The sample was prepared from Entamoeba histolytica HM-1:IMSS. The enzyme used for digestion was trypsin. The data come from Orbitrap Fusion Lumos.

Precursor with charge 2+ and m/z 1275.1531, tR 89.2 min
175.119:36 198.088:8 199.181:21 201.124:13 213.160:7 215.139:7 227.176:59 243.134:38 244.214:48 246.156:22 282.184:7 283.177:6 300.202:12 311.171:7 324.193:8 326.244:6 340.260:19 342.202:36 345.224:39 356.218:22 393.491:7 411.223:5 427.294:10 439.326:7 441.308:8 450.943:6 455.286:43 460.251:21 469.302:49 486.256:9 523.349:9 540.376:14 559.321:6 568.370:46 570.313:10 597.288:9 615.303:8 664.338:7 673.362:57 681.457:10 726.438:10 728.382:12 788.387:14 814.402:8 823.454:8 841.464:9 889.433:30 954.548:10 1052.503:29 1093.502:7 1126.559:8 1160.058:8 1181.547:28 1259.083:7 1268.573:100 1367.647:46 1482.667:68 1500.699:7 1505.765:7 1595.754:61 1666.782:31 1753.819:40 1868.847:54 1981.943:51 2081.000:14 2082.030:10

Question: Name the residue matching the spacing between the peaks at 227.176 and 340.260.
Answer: Difference 113.084, in line with leucine or isoleucine (L/I) (residue mass 113.084).

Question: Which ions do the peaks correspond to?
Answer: 175.119: y1 | 199.181: a2 | 213.160: internal-VL | 215.139: internal-LE-CO | 227.176: b2 | 243.134: internal-LE | 246.156: y2 | 324.193: internal-LEV-H2O | 340.260: b3 | 342.202: internal-LEV | 345.224: y3 | 356.218: internal-LLE | 441.308: a4 | 455.286: internal-LLEV | 460.251: y4 | 469.302: b4 | 540.376: a5 | 559.321: y5 | 568.370: b5 | 673.362: y6 | 681.457: b6 | 788.387: y7 | 889.433: y8 | 954.548: b9 | 1052.503: y9 | 1181.547: y10 | 1268.573: y11 | 1367.647: y12 | 1482.667: y13 | 1595.754: y14 | 1666.782: y15 | 1753.819: y16 | 1868.847: y17 | 1981.943: y18 | 2081.000: y19

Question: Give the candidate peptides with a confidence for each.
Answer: ILLEVLDSALDVSEYTDNVDVAR - secure, 99%

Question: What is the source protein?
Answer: Non-canonical E2 ubiquitin-conjugating enzyme C-terminal domain-containing protein (EHI_039040, C4LZS5), residues 78 to 100.

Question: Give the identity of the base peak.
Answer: That peak, m/z 1268.573, is y11: the last 11 residues (SEYTDNVDVAR), charge 1+.